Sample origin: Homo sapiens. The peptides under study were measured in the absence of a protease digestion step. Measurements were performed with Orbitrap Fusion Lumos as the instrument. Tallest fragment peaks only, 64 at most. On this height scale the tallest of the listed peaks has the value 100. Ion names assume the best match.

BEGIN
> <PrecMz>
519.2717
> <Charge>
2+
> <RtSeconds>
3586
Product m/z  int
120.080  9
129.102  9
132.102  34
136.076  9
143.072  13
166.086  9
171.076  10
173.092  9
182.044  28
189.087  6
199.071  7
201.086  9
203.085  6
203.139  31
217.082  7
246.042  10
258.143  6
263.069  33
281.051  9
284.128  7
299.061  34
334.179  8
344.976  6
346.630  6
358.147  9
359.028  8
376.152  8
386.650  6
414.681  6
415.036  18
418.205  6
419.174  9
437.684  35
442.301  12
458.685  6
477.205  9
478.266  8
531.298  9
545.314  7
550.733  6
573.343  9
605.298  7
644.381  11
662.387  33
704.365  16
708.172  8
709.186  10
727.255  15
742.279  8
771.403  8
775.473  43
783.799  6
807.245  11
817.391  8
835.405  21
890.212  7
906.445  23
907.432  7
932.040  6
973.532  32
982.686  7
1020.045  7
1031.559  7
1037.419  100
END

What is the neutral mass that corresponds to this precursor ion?
Neutral mass = 2 × (m/z − 1.00728) = 1036.529 Da.

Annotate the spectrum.
y1 132.102; b2-CH4SO 199.071; y2 203.139; b2 263.069; y3 334.179; b3-H2O 358.147; b3 376.152; b7 2+ 418.205; internal LTKV 442.301; b4 477.205; b5 605.298; y6-H2O 644.381; y6 662.387; b6 704.365; b7-CH4SO 771.403; y7 775.473; b7-H2O 817.391; b7 835.405; b8 906.445

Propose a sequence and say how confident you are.
DM(+15.99)LTKVMAL
How sure: 99%

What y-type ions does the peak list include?
y1, y2, y3, y6 and y7.